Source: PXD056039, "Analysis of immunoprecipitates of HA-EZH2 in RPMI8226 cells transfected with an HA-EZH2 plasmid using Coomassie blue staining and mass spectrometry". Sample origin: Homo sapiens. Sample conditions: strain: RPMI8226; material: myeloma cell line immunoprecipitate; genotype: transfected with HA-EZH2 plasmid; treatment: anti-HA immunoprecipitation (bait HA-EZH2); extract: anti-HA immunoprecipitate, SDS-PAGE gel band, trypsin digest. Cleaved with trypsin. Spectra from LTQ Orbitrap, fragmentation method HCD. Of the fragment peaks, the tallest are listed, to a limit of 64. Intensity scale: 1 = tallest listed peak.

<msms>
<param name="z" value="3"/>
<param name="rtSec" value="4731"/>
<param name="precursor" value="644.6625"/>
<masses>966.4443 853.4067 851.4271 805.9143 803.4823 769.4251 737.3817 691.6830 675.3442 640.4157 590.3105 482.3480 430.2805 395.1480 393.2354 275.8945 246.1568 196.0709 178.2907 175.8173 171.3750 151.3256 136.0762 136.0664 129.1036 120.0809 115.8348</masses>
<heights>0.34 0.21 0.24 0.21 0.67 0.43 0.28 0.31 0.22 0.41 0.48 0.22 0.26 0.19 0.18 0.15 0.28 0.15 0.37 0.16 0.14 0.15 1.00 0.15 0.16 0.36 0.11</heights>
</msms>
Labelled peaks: 136.0762 Y immonium | 803.4823 b7 | 590.3105 y5 | 640.4157 b6 | 120.0809 b2-NH3^2 | 966.4443 y8 | 246.1568 y2 | 737.3817 y6 | 430.2805 y4 | 851.4271 y7 | 482.3480 b4 | 393.2354 b7-H2O^2
Ranking: {"RVLIGTYYDNFC[+57.0215]AIAR": 0.99}
Chemical formula: C87H134N24O24S | Monoisotopic mass: 1930.9724 Da | Error: -3.5 ppm | Cleavages seen: 9 of 15 | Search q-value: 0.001 | Precursor neutral mass: 1930.966 Da | Peptide ends: one end was not made by the enzyme | Order taken from the database: R1-I4, G5-T6, A13-I14, A15-R16